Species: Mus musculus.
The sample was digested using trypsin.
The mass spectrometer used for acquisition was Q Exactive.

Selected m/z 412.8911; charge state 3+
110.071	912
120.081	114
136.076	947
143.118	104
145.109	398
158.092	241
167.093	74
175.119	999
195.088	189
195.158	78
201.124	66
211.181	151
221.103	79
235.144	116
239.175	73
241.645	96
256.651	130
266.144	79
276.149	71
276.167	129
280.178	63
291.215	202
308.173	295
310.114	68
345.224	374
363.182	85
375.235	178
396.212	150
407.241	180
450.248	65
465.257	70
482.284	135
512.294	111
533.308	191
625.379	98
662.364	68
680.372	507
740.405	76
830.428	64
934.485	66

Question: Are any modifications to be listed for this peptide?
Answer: Yes. Reportable: an iTRAQ 4-plex tag on the N-terminus.

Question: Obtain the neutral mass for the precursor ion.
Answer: 1235.651 Da, calculated as (m/z − 1.00728) × 3.

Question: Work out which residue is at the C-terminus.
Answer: Arginine, R.

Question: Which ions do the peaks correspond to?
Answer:
mz,ion
175.119,y1
345.224,y3
482.284,y4
241.645,y4^2
830.428,y7
308.173,b1
407.241,b2
158.092,y1-NH3
280.178,a1
167.093,HG-CO internal
195.088,HG internal
110.071,imm. H
136.076,imm. Y
145.109,intact tag

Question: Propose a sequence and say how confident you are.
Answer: (+144.10)-YVYGQHGIR
Posterior probability: 0.99

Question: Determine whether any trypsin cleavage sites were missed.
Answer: No missed sites.

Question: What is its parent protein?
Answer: Solute carrier family 25 member 16 (Slc25a16, Q8C0K5), residues 289 to 297.